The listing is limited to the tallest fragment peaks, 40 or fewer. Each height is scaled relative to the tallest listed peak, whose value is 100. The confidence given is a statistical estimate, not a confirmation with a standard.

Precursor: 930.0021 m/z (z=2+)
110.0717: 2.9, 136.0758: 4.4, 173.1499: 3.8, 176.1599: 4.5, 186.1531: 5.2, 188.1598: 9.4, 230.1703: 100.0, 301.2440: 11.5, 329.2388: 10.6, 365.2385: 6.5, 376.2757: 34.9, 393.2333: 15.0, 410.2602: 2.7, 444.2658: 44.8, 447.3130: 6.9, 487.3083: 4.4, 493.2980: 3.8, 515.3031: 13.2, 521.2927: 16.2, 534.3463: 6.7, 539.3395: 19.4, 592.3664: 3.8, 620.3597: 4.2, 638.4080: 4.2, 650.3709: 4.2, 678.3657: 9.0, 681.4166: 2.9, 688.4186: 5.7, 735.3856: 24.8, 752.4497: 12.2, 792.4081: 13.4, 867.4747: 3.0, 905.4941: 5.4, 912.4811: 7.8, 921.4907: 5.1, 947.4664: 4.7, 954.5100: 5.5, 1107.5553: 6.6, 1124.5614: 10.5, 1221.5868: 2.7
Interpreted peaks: 376.2757 is y1; 539.3395 is y2; 638.4080 is y3; 752.4497 is y4; 867.4747 is y5; 954.5100 is y6; 329.2388 is b1; 444.2658 is b2; 515.3031 is b3; 678.3657 is b4; 792.4081 is b5; 905.4941 is b6; 1107.5553 is b8; 1221.5868 is b9; 301.2440 is a1; 487.3083 is a3; 650.3709 is a4; 921.4907 is parent-NH3++; 136.0758 is immonium Y; 230.1703 is whole tag
Matches:
1) (tmt)-VN(deam)AYNLSDNVYK(tmt), probability 0.99
Chemical formula: C78[13C]8H133N17[15N]2O26
Calculated mass: 1857.9878 Da
Mass error: +1.0 ppm
Intensity explained: 68%
Cleavages seen: 11 of 11
Protein's organism: Mus musculus
Measured neutral mass: 1857.990 Da
Order taken from the database: none

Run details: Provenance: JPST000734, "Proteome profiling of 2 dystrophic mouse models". Sample organism: Mus musculus. Experimental condition: strain: C57BL/6 background; material: tibialis anterior muscle; health: mixed: healthy and Duchenne muscular dystrophy models; time: 16 weeks of age; multiplexed genotypes: wild type, mdx, mdx52 (3 mice each); fraction: IEF fraction 26. The digesting enzyme was trypsin. Note that the data were acquired on Q Exactive with HCD fragmentation.